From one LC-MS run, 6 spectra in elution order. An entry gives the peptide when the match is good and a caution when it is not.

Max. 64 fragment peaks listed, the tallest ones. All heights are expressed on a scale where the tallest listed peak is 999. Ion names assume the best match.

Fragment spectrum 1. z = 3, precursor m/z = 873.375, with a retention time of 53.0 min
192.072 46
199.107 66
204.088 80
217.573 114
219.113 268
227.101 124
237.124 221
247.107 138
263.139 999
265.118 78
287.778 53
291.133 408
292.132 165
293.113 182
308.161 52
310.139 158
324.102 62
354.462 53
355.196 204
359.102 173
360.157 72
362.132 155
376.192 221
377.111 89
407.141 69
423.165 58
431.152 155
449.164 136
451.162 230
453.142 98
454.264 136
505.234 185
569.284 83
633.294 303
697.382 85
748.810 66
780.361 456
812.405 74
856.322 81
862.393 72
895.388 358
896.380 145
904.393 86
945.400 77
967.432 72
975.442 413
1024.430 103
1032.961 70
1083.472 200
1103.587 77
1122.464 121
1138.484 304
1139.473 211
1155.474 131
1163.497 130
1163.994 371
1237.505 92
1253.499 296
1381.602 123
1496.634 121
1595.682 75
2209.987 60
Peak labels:
376.192 y3 +SNR
505.234 y4 +E
633.294 y5 +Q
780.361 y6 +F
895.388 y7 +D
1024.430 y8 +E
1138.484 y9 +N
1253.499 y10 +D
1381.602 y11 +K
1496.634 y12 +D
748.810 y12²⁺
1595.682 y13 +V
862.393 y14²⁺ +K
975.442 y16²⁺ +PE
1083.472 y18²⁺ +SE
1163.497 y19²⁺ +C[Carbamidomethyl]
293.113 b2 +[Formyl]-TY
453.142 b3 +C[Carbamidomethyl]
1122.464 b9
1237.505 b10 +D
265.118 a2
355.196 int. PEK
359.102 int. C[Carbamidomethyl]SE-H2O
377.111 int. C[Carbamidomethyl]SE
454.264 int. PEKV
697.382 int. PEKVDK
ID: [Formyl]-TYC[Carbamidomethyl]SEPEKVDKDNEDFQESNR (55%); or T[Formyl]YC[Carbamidomethyl]SEPEKVDKDNEDFQESNR (30%)
The doubt is over which residue is modified.

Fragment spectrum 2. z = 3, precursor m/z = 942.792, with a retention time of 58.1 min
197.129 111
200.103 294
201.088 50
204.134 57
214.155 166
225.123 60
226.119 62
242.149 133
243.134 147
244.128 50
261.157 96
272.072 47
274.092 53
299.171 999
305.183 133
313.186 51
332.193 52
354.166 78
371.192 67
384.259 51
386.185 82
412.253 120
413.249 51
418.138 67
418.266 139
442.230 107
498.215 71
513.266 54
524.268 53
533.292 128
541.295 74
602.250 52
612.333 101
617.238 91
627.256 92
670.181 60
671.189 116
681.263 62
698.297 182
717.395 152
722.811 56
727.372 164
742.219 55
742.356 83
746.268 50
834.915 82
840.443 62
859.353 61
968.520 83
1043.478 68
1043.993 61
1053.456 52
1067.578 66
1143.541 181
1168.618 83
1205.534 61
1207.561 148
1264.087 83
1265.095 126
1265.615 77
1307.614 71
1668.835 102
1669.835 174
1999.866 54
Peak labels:
204.134 y2 +GK
305.183 y3 +T
418.266 y4 +I
533.292 y5 +D
1669.835 y14
1043.993 y17²⁺ +C[Carbamidomethyl]QE
1143.541 y19²⁺ +AQ
299.171 b3 +VAQ
412.253 b4 +L
541.295 b5 +E
612.333 b6 +A
524.268 b5-NH3
384.259 a4
313.186 int. AQL
371.192 int. QLE
418.138 int. C[Carbamidomethyl]QE
442.230 int. AQLE
ID: VAQLEAQC[Carbamidomethyl]QEPC[Carbamidomethyl]K[Carboxymethyl]DTVQIHDITGK (35%)

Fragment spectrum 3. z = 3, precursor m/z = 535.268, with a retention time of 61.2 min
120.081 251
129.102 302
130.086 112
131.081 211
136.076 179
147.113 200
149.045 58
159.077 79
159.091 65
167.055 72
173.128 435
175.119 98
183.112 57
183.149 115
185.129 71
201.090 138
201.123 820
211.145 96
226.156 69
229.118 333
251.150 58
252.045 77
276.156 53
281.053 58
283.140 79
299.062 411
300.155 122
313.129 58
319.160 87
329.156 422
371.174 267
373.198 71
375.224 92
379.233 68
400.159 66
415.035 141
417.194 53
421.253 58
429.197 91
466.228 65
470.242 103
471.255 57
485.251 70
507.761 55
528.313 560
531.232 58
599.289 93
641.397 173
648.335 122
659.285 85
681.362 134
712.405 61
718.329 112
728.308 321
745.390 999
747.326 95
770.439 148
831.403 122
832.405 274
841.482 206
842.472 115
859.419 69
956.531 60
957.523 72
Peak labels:
147.113 y1 +K
276.156 y2 +E
375.224 y3 +V
648.335 y5 +LC[Carbamidomethyl]
745.390 y6 +P
373.198 y6²⁺
329.156 b3 +DGR
531.232 b4 +W[Oxidation]
659.285 b5 +Q
129.102 y1-H2O
130.086 y1-NH3
728.308 b6-H2O
371.174 int. PLC[Carbamidomethyl]
470.242 int. PLC[Carbamidomethyl]V
599.289 int. PLC[Carbamidomethyl]VE
159.091 imm(W)
ID: DGRW[Oxidation]QSIPLC[Carbamidomethyl]VEK (90%)

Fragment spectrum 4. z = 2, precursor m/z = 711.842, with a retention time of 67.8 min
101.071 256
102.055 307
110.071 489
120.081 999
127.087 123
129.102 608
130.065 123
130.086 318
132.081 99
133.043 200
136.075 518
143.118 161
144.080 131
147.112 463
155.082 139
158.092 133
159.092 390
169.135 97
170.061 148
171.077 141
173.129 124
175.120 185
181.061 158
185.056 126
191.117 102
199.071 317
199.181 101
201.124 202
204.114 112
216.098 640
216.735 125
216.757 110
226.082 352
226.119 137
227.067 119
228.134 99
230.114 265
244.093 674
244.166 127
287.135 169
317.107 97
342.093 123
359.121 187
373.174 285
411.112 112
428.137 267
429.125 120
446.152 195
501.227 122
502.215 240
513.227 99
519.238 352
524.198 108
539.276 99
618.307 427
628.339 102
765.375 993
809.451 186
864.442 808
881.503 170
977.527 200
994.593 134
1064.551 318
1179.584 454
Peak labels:
147.112 y1 +K
519.238 y4 +QT[Formyl]D
618.307 y5 +V
765.375 y6 +F
864.442 y7 +V
977.527 y8 +L
1064.551 y9 +S
1179.584 y10 +D
244.093 b2 +NE
359.121 b3 +D
446.152 b4 +S
129.102 y1-H2O
130.086 y1-NH3
373.174 y3-H2O
501.227 y4-H2O
502.215 y4-NH3
226.082 b2-H2O
227.067 b2-NH3
342.093 b3-NH3
428.137 b4-H2O
429.125 b4-NH3
216.098 a2
173.129 int. SL-CO
201.124 int. SL
228.134 int. VQ
101.071 imm(Q)
102.055 imm(E)
120.081 imm(F)
ID: NEDSLVFVQT[Formyl]DK (85%)

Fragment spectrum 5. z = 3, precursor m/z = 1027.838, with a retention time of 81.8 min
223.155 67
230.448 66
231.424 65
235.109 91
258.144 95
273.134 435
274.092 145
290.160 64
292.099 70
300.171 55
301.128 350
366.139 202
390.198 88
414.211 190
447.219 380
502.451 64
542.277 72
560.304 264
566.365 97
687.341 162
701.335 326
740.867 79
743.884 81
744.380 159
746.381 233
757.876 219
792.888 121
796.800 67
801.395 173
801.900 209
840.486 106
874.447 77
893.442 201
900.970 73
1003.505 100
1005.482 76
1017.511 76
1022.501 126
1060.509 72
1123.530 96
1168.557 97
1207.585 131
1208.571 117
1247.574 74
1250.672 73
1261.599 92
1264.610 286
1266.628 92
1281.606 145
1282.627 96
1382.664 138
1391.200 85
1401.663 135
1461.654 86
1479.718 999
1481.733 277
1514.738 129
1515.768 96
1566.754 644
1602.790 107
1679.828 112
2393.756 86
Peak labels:
390.198 y3 +NEK
447.219 y4 +G
560.304 y5 +L
746.381 y6 +W
893.442 y7 +F
1022.501 y8 +E
1123.530 y9 +T
1281.606 y11 +GT
1382.664 y12 +T
1479.718 y13 +P
1566.754 y14 +S
1679.828 y15 +L
1391.200 y24²⁺
301.128 b2 +NW
414.211 b3 +I
542.277 b4 +Q
1515.768 b12
1602.790 b13 +S
801.900 b13²⁺
900.970 b15²⁺ +PT
1168.557 b20²⁺
1261.599 b21²⁺ +W
258.144 y2-H2O
1005.482 y8-NH3
1207.585 y10-NH3
792.888 b13-H2O²⁺
273.134 a2
300.171 int. WI
ID: NWIQYK[Trimethyl]EGFGHLSPTGTTEFWLGNEK (65%)

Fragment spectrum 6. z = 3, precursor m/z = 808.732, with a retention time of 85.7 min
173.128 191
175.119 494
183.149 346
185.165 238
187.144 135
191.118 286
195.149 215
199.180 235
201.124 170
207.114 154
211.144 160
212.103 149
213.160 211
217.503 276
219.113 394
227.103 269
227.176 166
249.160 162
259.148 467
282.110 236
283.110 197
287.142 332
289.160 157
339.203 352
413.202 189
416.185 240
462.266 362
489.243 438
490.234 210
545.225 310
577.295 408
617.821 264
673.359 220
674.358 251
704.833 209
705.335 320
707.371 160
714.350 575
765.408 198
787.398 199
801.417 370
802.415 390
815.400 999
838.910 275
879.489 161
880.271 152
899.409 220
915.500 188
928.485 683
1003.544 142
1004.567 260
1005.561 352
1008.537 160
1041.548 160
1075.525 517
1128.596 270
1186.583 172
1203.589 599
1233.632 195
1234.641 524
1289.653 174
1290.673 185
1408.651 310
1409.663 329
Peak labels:
175.119 y1 +R
462.266 y4 +SSI
577.295 y5 +D
714.350 y6 +H
815.400 y7 +T
928.485 y8 +L
1128.596 y10 +SI
287.142 b2 +[Acetyl]-ML
416.185 b3 +E
545.225 b4 +E
801.417 y14-H2O²⁺
259.148 a2
787.398 precursor-CH4SO³⁺
ID: [Acetyl]-MLEEIM[Oxidation]KYEASILTHDSSIR (85%)

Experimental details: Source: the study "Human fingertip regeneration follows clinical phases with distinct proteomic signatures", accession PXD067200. The analysed material came from Homo sapiens. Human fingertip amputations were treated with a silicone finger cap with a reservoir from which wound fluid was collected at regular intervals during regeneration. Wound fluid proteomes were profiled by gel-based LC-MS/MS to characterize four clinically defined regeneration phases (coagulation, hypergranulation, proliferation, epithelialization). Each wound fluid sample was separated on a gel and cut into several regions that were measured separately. Experimental condition: material: wound fluid; clinical group: fingertip amputation wound; treatment: silicone finger cap. Enzymatic digestion was performed using trypsin. Source instrument: Q Exactive HF.